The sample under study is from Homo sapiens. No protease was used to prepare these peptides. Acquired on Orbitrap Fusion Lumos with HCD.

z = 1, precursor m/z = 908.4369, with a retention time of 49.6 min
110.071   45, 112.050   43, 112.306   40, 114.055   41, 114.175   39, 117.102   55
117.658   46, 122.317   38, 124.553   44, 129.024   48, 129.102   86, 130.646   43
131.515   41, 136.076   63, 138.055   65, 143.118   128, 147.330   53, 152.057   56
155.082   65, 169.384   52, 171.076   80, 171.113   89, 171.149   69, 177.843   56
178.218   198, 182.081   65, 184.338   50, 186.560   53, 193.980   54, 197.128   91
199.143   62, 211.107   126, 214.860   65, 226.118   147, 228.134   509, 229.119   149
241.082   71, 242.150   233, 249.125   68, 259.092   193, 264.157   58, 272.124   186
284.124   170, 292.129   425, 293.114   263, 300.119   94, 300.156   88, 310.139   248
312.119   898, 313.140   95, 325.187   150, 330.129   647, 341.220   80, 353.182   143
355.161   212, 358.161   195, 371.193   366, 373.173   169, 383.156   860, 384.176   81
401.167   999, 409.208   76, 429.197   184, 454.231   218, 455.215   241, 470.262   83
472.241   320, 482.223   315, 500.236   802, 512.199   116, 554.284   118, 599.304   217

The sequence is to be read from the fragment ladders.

The precursor at m/z 908.4369 with charge 1+ has a neutral mass of 907.430 Da.

Stepping through the y ions from the C-terminus, beginning from water plus a proton (19.018):
y1 182.081: +163.063 = Y
y2 310.139: +128.058 = Q
y3 409.208: +99.069 = V
From the last y ion to the intact peptide (MH+): 499.23 = an unread stretch

With a proton (1.007) as the starting point, the b ladder from the N-terminus reads:
b2 259.092: +258.085 = a gap consistent with E + E
b3 330.129: +71.037 = A
b4 401.167: +71.038 = A
b5 500.236: +99.069 = V
b6 599.304: +99.068 = V
From the final b ion to the whole peptide (MH+ minus water): 291.12 = possibly Q + Y (order not shown)

Sequence with mass gaps: [gap 258.085]AAVVQY.

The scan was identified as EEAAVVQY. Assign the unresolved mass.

The gap of 258.085 is EE, calculated 258.085.
Whole peptide: calculated 907.429 Da, measured 907.430.

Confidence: 0.99
Fragment assignments: {"imm(Y)": 136.076, "y1": 182.081, "int(AAV)": 242.150, "b2": 259.092, "int(EAA)": 272.124, "y2-H2O": 292.129, "y2": 310.139, "b3": 330.129, "int(AAVV)": 341.220, "int(EAAV)": 371.193, "a4": 373.173, "b4-H2O": 383.156, "b4": 401.167, "y3": 409.208, "a5": 472.241, "b5-H2O": 482.223, "b5": 500.236, "b6": 599.304}